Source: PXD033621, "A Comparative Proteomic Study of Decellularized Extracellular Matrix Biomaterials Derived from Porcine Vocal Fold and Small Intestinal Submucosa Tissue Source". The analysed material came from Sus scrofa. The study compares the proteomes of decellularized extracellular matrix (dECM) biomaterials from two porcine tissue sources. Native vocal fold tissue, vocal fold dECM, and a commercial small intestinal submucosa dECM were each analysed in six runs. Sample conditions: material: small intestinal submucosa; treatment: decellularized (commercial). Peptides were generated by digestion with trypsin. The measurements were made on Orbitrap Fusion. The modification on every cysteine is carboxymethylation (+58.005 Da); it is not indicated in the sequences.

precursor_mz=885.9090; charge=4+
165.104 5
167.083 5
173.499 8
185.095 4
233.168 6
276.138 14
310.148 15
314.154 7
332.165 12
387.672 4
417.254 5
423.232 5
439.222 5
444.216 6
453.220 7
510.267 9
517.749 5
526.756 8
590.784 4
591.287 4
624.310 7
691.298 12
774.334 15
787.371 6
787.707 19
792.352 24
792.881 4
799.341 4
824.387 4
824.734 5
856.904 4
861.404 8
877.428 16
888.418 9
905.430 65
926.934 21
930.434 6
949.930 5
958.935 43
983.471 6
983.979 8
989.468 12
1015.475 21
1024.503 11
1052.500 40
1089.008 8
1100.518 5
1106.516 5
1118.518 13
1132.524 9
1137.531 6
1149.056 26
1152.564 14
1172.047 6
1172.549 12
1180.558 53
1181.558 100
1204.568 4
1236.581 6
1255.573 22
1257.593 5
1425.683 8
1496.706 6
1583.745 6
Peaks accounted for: y2 +M[+31.9898]K = 310.148, y3 +I = 423.232, y4 +S = 510.267, y5 +N = 624.310, y6 +Y = 787.371, y7 +T = 888.418, y8 +T = 989.468, y9 +E = 1118.518, y10 +H = 1255.573, y12 +GI = 1425.683, y13 +A = 1496.706, y14 +S = 1583.745, y15^2 +E = 856.904, y16^2 +M[+15.9949] = 930.434, y17^2 +G = 958.935, y18^2 +I = 1015.475, y19^2 +F = 1089.008, y20^2 +S = 1132.524, y21^3 +P = 787.707, b5 = 691.298, b6 +T = 792.352, b7 +L = 905.430, b7^2 = 453.220, b8 +F = 1052.500, b8^2 = 526.756, b9 +Q = 1180.558, b9^2 = 590.784, y9-H2O = 1100.518, y17-CH4SO^2 = 926.934, y17-H2O^2 = 949.930, y18-CH4SO^2 = 983.471, y21-H2O^2 = 1172.047, y21-NH3^2 = 1172.549, y22-NH3^2 = 1236.581, b6-H2O = 774.334, b6-H2O^2 = 387.672, b7-H2O^2 = 444.216, b8-H2O^2 = 517.749, a7 = 877.428, a8 = 1024.503, a9 = 1152.564, internal PS-H2O = 167.083, internal PS = 185.095, internal FQ = 276.138, internal PSF-H2O = 314.154, internal PSF = 332.165, b9^2+i = 591.287, y18-CH4SO^2+i = 983.979
Proposed sequence: FRCPETLFQPSFIGM[+15.9949]ESAGIHETTYNSIM[+31.9898]K
Match probability: 90%
PTMs: oxidation on M15 and dioxidation on M29 | Formula: C155H234N38O51S3 | Monoisotopic mass: 3539.6047 Da | Error: +0.6 ppm | Matched intensity: 76% | Bonds covered: 23 of 29 | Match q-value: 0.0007 | Neutral mass: 3539.607 Da